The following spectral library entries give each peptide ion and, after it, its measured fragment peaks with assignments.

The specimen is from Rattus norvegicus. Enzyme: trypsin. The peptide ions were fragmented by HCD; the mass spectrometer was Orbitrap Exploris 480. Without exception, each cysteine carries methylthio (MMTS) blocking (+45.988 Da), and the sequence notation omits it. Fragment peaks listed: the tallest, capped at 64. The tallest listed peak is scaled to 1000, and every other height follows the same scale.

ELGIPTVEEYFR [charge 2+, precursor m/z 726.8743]
110.071   51
120.081   48 = imm F
129.102   41
130.065   83
136.076   26 = imm Y
143.118   94 = internal LG-CO
147.113   31
159.092   227
169.134   46
171.113   22 = internal LG
175.119   36 = y1
197.128   48
199.108   28 = internal PT
215.139   83 = a2
225.123   141 = b2-H2O
243.134   71 = b2
254.150   82
272.176   55
282.144   53 = b3-H2O
300.155   262 = b3
301.166   31
347.230   27
367.234   82
385.245   86 = a4
407.240   27
413.238   31 = b4
485.251   21 = y3
503.317   23
520.756   122 = y8^2
574.359   55
614.293   27 = y4
652.309   25
693.647   25
693.987   27
694.314   28
699.652   40
699.987   68
700.320   39
723.346   32
733.341   20
743.333   43 = y5
787.468   46
842.406   48 = y6
895.428   20
896.420   27
943.440   27
966.460   22
967.453   22
1022.508   31
1023.490   33
1030.580   21
1038.509   30
1039.521   32
1040.505   1000 = y8
1048.977   25
1049.479   39
1098.512   20
1099.012   56
1107.522   32
1150.584   18
1151.592   33
1152.586   51
1210.610   69 = y10
1265.644   20
Posterior probability: 99%

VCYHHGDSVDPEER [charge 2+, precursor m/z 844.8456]
110.071   185 = imm H
116.317   42
175.118   110 = y1
184.899   42
275.124   47 = internal HH
286.466   42
304.160   182 = y2
513.230   45 = y4-NH3
521.198   145 = a4
530.257   1000 = y4
549.192   169 = b4
570.745   133 = y10^2
611.241   48
621.762   45
639.273   200 = y11^2
639.785   55
645.283   60 = y5
658.254   179 = a5
678.346   51
686.255   188 = b5
720.810   99 = y12^2
721.324   45
795.323   49 = y13^2
795.818   135
831.387   146 = y7
835.846   160 = precursor-H2O^2
836.337   156 = precursor-NH3^2
858.299   91 = b7
946.410   47 = y8
1003.429   400 = y9
1140.495   420 = y10
1141.467   157
1159.432   504 = b10
1161.416   67
Posterior probability: 99%